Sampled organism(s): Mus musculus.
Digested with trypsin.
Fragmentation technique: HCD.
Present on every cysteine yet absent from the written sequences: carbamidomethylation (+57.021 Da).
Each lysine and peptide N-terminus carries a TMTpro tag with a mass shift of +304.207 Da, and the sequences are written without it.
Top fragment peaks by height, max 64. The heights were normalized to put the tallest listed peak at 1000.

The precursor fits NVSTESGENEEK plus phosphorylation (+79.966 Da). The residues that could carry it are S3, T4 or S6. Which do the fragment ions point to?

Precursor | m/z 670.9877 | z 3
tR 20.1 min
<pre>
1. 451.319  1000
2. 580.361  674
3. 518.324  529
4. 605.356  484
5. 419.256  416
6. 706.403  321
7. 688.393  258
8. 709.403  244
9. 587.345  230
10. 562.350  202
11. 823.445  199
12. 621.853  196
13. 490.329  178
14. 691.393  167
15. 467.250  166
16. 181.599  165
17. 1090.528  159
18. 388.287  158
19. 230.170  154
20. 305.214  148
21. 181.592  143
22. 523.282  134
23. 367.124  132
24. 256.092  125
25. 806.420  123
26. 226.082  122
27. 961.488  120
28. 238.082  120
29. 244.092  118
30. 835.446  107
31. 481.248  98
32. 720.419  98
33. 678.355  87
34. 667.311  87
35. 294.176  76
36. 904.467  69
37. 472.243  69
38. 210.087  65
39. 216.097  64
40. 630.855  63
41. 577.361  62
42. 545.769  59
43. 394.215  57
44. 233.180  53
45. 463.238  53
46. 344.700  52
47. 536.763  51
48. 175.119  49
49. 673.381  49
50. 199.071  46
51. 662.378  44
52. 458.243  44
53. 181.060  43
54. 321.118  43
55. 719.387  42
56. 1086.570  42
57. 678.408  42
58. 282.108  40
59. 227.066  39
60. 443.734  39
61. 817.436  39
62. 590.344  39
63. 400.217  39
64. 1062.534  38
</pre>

The observation of b4 at 706.403 and b5 at 835.446 is consistent with S6 and inconsistent with T4. Fits S6, not S3: b3 at 605.356, b4 at 706.403 and b5 at 835.446. Site = S6; peptide = NVSTES(ph)GENEEK.

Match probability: 0.99
Marked peaks: 216.10: int EN-CO; 226.08: int EN-H2O; 244.09: int EN; 305.21: cleaved tag; 419.26: b1; 451.32: y1; 490.33: a2; 518.32: b2; 562.35: y2-H2O; 577.36: a3; 580.36: y2; 587.35: b3-H2O; 605.36: b3; 678.41: a4; 688.39: b4-H2O; 691.39: y3-H2O; 706.40: b4; 709.40: y3; 806.42: y4-NH3; 817.44: b5-H2O; 823.45: y4; 835.45: b5; 904.47: b6-H3PO4; 961.49: b7-H3PO4; 1090.53: b8-H3PO4